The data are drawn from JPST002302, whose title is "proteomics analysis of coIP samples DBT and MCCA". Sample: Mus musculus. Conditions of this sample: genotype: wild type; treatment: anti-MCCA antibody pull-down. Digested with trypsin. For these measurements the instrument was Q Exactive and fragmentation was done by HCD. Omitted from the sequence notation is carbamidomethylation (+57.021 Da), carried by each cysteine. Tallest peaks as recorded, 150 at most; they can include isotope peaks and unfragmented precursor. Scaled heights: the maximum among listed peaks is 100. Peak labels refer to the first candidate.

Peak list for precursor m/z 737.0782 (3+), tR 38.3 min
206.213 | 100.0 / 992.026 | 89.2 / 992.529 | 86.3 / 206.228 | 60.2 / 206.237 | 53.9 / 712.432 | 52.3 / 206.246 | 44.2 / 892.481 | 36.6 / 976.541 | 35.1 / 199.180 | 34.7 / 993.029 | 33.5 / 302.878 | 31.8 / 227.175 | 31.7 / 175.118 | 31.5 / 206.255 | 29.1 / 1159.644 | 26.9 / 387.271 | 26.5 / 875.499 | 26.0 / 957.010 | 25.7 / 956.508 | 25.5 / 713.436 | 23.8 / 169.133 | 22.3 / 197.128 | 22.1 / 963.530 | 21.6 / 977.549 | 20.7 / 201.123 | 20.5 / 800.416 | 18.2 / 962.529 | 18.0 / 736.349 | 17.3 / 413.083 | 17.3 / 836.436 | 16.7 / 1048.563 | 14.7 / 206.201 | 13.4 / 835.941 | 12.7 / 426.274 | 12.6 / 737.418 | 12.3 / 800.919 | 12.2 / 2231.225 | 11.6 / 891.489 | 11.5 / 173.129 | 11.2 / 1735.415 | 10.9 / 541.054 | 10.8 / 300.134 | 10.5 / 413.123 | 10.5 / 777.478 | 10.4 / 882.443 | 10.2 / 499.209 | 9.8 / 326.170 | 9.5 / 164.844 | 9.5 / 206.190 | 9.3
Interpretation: unidentified
Neutral mass: 2208.213 Da